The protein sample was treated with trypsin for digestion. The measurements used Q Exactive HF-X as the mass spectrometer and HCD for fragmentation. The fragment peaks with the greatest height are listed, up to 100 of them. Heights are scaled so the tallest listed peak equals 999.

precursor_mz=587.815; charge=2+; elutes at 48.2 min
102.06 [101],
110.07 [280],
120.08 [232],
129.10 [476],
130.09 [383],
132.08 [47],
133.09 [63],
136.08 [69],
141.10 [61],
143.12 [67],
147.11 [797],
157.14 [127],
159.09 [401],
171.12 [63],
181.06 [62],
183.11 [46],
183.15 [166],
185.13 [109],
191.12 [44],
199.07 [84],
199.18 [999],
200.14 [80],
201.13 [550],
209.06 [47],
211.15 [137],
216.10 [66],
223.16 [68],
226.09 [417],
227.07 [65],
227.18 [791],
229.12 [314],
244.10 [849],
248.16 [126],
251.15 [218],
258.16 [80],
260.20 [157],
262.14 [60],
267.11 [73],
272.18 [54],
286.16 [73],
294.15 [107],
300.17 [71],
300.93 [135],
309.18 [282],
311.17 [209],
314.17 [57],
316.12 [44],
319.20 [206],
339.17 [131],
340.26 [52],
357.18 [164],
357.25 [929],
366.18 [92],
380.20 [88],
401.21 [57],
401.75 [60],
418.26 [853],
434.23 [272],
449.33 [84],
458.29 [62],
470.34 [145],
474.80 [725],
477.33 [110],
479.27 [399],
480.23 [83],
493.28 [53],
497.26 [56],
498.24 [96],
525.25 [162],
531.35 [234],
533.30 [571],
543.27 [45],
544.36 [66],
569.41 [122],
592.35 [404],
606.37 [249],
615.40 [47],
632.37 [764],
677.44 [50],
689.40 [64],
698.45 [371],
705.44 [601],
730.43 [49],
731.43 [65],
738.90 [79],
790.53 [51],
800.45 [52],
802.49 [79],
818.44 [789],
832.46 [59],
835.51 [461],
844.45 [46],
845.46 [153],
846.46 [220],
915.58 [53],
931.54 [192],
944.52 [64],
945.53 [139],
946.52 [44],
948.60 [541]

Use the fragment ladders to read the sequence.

The 2+ precursor ion, m/z 587.815, has neutral mass 1173.615 Da.

y ladder, starting at 19.018 for water plus a proton, read from the C-terminus:
y1 147.11: +128.09 = K
y2 248.16: +101.05 = T
y3 319.20: +71.04 = A
y4 434.23: +115.03 = D
y5 533.30: +99.07 = V
y6 632.37: +99.07 = V
y8 931.54: +299.17 = a mass that would fit L/I + W
Last y -> MH+ (whole peptide): 243.08 = a mass that would fit D + Q, or E + N, or G + W

In the b series, reading runs from the N-terminus and begins at a proton (1.007):
b2 244.10: +243.09 = a mass that would fit D + Q, or E + N, or G + W
b3 357.18: +113.08 = L/I
b4 543.27: +186.09 = W

Partial sequence: [gap 243.09]LWVVDATK. I and L are not distinguished.

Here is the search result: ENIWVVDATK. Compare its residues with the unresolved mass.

EN weighs 243.086, for the gap of 243.09.
Its calculated mass is 1173.603 Da, and the precursor gives 1173.615.

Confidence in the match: 0.99
Explained peaks:
* 102.06 = a1
* 129.10 = y1-H2O
* 130.09 = y1-NH3
* 147.11 = y1
* 159.09 = imm. W
* 216.10 = a2
* 226.09 = b2-H2O
* 227.07 = b2-NH3
* 244.10 = b2
* 248.16 = y2
* 314.17 = int VVD
* 319.20 = y3
* 339.17 = b3-H2O
* 357.18 = b3
* 401.21 = y7-NH3++
* 434.23 = y4
* 525.25 = b4-H2O
* 533.30 = y5
* 543.27 = b4
* 632.37 = y6
* 800.45 = y7-H2O
* 931.54 = y8
Probable second peptide in the scan: IILHEVIPIK/2 at m/z 587.89, with b2 227.18, y2 260.20, b3 340.26, y3 357.25, y4 470.34, b4 477.33, y5 569.41, b5 606.37, y6 698.45, b6 705.44, y7 835.51, b8 915.58, y8 948.60